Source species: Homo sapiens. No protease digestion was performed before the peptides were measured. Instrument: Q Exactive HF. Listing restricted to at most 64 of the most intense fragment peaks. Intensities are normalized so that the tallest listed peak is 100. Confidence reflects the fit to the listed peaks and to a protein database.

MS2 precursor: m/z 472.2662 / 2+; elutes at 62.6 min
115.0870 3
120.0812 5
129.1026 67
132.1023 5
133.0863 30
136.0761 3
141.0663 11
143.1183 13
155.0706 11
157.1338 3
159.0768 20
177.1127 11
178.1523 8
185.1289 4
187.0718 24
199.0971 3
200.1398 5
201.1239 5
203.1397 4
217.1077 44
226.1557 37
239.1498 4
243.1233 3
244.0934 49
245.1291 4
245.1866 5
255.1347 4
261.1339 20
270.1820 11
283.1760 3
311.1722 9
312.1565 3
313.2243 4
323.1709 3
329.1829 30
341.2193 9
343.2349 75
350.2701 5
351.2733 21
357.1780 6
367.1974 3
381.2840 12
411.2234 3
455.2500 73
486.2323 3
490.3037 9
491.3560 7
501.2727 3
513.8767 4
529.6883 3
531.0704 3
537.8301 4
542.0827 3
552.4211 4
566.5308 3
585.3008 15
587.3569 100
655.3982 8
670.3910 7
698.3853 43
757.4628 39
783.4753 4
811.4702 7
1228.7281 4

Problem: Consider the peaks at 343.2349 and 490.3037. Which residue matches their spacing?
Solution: The match is phenylalanine (F): gap 147.0688, residue mass 147.0684.

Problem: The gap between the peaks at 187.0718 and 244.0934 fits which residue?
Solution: Difference 57.0216, in line with glycine (G) (residue mass 57.0215).

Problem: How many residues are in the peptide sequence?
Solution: Residues: 9.

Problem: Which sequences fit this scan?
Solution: GEGLPFPKV (0.99)

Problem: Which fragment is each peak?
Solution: 120.0812 -> imm. F, 159.0768 -> a_2+, 187.0718 -> b_2+, 244.0934 -> b_3+, 329.1829 -> a_4+, 343.2349 -> y_3+, 357.1780 -> b_4+, 490.3037 -> y_4+, 587.3569 -> y_5+, 757.4628 -> y_7+

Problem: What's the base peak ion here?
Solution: The signal at m/z 587.3569 corresponds to y_5+, namely the last 5 residues (PFPKV), charge 1+.

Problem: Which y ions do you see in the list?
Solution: y3, y4, y5 and y7.

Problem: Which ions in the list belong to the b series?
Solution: b2, b3 and b4.

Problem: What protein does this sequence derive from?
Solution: DnaJ homolog subfamily B member 5 (DNAJB5, O75953), residues 306 to 314.